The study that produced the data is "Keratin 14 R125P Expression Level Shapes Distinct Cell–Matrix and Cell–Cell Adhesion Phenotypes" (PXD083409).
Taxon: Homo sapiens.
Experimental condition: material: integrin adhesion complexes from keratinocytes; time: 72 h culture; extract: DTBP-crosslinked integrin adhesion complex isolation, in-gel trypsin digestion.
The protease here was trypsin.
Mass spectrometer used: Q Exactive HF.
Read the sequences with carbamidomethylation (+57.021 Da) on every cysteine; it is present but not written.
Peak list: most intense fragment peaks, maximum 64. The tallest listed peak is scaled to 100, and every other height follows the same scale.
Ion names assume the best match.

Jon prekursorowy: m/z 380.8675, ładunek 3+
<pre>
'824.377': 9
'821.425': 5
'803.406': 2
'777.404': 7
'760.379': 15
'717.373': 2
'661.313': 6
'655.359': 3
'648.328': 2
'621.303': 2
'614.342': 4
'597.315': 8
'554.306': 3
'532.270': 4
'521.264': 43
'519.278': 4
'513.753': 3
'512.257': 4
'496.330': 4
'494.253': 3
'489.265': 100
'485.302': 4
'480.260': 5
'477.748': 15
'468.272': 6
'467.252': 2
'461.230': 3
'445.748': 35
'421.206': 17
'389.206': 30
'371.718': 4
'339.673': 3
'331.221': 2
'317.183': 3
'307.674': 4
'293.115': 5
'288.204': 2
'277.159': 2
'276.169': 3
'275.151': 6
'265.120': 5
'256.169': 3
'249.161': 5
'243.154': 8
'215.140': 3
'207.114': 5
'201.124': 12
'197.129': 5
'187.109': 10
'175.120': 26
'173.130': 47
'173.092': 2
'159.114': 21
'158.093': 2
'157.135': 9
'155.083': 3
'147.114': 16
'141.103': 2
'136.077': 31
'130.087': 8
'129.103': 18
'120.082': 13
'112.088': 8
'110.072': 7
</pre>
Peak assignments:
489.265 y8-CH4SO 2+
521.264 y8 2+
445.748 y7-CH4SO 2+
136.077 imm Y
389.206 y6-CH4SO 2+
175.120 y1
159.114 a2
421.206 y6 2+
477.748 y7 2+
187.109 b2
824.377 y6-NH3
243.154 y4-CH4SO 2+
112.088 imm R-NH3
777.404 y6-CH4SO
661.313 y5-NH3
275.151 y4 2+
532.270 y4-NH3
614.342 y5-CH4SO
307.674 y5-CH4SO 2+
512.257 y8-H2O 2+
461.230 y3-NH3
339.673 y5 2+
331.221 y2
158.093 y1-NH3
Candidate: VSIYEAM(ox)RR (firm, 99%)
Share of listed intensity explained: 61% | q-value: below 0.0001 | Neutral mass: 1139.581 Da | Order taken from the database: A6-M7